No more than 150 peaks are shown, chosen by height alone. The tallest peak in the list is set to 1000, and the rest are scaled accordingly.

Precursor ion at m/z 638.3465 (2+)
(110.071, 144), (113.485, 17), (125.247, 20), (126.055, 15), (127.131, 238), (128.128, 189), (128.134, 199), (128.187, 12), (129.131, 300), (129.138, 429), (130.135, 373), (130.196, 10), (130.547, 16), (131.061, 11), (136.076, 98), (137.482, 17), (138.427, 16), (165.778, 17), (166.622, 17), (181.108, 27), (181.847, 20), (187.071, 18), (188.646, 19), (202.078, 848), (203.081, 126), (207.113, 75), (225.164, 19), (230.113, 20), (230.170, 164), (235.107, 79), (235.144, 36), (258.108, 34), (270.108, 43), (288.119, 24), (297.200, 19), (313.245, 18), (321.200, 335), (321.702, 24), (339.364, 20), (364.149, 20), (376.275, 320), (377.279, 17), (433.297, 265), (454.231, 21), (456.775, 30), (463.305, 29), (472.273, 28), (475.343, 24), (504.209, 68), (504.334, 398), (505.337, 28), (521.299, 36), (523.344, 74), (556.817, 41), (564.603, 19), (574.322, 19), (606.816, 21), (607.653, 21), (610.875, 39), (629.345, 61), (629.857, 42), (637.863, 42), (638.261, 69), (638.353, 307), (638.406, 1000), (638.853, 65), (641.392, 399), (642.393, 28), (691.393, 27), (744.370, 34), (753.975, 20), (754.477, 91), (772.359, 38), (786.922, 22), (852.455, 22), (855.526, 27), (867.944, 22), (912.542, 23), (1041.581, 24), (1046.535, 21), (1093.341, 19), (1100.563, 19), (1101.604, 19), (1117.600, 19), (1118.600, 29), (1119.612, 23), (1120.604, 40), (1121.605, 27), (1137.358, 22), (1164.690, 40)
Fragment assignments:
110.071: immonium H
127.131: reporter ion
128.128: reporter ion
128.134: reporter ion
129.131: reporter ion
129.138: reporter ion
130.135: reporter ion
136.076: immonium Y
187.071: internal-EG
207.113: a2
230.170: intact tag
235.107: b2
258.108: internal-AEG
270.108: internal-EGT-H2O
288.119: internal-EGT
364.149: b3
376.275: y1
377.279: y1 iso1
433.297: y2
456.775: y7^2
504.209: b5-H2O
504.334: y3
505.337: y3 iso1
521.299: y8^2
556.817: y9^2
629.345: precursor-H2O^2
641.392: y4
642.393: y4 iso1
744.370: a7
754.477: y5
772.359: b7
855.526: y6
912.542: y7
1041.581: y8
Likeliest peptide: YAEGTIHAGK(+229.16)
Certainty: firm
Modified residues: a TMT 6/10/11-plex tag on K10 | Formula: C54[13C]4H91N14[15N]O17 | Calculated mass: 1274.6822 Da | Precursor mass error: -2.9 ppm | Bond coverage: 9 of 9 | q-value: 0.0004 | Order not shown by the fragments: none

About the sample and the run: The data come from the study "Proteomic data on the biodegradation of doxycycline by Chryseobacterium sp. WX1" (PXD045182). Source species: Chryseobacterium sp. P567. Recorded for this sample: strain: WX1; material: cells; time: 24 h; medium: doxycycline degradation medium. Proteolysis was carried out with trypsin. Fragmentation was carried out by HCD, with Orbitrap Exploris 480 as the instrument.